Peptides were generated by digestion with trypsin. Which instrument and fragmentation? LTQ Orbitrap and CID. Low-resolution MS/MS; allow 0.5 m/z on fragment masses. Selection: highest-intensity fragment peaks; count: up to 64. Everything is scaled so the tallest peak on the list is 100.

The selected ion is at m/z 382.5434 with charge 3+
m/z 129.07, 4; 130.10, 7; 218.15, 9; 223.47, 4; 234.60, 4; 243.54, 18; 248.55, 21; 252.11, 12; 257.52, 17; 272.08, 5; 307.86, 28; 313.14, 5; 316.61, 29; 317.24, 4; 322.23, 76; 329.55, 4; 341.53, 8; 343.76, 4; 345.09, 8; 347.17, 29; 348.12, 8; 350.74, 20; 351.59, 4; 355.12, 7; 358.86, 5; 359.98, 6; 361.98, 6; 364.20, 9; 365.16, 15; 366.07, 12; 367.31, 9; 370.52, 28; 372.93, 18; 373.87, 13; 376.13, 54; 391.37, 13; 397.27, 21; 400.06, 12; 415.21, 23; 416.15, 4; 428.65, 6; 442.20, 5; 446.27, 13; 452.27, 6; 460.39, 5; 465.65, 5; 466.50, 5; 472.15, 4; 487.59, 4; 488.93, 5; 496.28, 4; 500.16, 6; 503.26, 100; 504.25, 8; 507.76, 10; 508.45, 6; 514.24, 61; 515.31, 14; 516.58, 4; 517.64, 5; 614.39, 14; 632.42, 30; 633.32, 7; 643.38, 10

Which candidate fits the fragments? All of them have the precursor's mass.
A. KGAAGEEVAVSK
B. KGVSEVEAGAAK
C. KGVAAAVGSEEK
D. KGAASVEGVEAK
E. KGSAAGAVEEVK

D, i.e. KGAASVEGVEAK. Series b and y, matched ions: 11 for A, 3 for B, 2 for C, 18 for D and 7 for E.

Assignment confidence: confident, 99%
Peak assignments:
- 130.10: y1-NH3
- 218.15: y2
- 252.11: y5^2
- 257.52: b6^2
- 316.61: y6^2
- 322.23: b7^2
- 347.17: y3
- 350.74: b8^2
- 391.37: b9-H2O^2
- 397.27: b5-H2O
- 415.21: b5
- 416.15: b5 iso1
- 446.27: y4
- 496.28: b6-H2O
- 503.26: y5
- 504.25: y5 iso1
- 514.24: b6
- 515.31: b6 iso1
- 632.42: y6
- 633.32: y6 iso1
- 643.38: b7